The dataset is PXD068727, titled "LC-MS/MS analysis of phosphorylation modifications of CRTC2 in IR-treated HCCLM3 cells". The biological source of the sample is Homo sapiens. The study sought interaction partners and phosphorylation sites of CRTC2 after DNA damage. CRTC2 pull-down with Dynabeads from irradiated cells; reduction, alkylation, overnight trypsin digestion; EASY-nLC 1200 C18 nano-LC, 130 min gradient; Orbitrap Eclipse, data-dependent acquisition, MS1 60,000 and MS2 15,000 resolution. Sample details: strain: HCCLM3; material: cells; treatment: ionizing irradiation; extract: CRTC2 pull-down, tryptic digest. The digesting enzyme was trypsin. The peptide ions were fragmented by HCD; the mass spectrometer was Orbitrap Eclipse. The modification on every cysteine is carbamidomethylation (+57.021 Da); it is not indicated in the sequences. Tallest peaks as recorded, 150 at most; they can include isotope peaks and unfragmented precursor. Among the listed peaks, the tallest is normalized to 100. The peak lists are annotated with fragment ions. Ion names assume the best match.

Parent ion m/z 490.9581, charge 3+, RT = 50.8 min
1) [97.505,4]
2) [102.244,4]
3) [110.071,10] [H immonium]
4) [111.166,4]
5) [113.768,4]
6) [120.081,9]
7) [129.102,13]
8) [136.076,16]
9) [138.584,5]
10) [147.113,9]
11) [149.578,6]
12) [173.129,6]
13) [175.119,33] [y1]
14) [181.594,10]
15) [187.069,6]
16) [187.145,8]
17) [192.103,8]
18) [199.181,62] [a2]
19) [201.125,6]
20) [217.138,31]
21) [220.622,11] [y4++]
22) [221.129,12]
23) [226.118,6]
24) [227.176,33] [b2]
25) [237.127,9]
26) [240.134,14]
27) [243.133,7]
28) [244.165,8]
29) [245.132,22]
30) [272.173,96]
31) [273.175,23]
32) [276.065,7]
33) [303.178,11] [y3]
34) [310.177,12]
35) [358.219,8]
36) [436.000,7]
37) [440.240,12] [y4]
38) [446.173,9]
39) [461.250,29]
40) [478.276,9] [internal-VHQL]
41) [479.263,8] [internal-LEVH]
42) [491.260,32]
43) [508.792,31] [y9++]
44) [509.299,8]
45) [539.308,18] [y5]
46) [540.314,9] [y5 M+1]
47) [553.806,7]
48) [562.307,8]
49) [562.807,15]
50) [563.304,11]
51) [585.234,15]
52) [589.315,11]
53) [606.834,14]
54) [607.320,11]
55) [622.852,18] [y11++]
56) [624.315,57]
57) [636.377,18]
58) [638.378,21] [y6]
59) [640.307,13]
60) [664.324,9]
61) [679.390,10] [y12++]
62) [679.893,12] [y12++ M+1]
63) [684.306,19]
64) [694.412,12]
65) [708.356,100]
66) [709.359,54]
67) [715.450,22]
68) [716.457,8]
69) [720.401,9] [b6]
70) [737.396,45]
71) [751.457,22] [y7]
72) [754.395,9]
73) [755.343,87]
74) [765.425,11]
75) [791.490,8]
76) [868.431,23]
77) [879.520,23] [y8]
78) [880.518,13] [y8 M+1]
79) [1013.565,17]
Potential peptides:
* LLEVHQLVVHAGR: 99%
Modified residues: none
Error: +3.9 ppm
Matched intensity: 26%
Bond coverage: 10 of 12
Protein match: Zinc finger protein 574 (ZNF574, Q6ZN55)
Protein positions: 621-633
Taxon: Homo sapiens